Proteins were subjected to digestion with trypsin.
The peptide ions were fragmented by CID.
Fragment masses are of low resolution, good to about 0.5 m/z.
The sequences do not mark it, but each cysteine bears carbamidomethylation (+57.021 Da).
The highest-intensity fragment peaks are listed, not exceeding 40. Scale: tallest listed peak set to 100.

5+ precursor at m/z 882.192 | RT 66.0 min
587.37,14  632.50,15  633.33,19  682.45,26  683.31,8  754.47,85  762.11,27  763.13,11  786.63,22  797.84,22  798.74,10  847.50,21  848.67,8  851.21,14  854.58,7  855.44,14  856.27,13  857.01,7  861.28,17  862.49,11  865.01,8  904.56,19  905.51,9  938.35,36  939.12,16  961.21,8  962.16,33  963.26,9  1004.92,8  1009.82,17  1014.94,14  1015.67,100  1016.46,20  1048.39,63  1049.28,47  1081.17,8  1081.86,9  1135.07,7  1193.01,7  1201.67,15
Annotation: 961.21 (y16^2), 938.35 (y24^3), 962.16 (y25^3), 1048.39 (y27^3), 682.45 (b11^2), 797.84 (b13^2 or y13^2), 904.56 (b7 or y15^2)
Ranking:
#1 AYHPQCFTCVVCACPLEGTSFIVDQANQPHCVPDYHK with an M+1 precursor - very weak
#2 AYHPQCFTCVVCACPLEGTSFIVDQAN(+0.98)QPHCVPDYHK - very weak
#3 AYHPQCFTCVVCACPLEGTSFIVDQ(+0.98)ANQPHCVPDYHK - very weak
#4 AYHPQCFTCVVCACPLEGTSFIVDQANQ(+0.98)PHCVPDYHK - very weak
Neutral mass: 4405.924 Da (M+1 peak)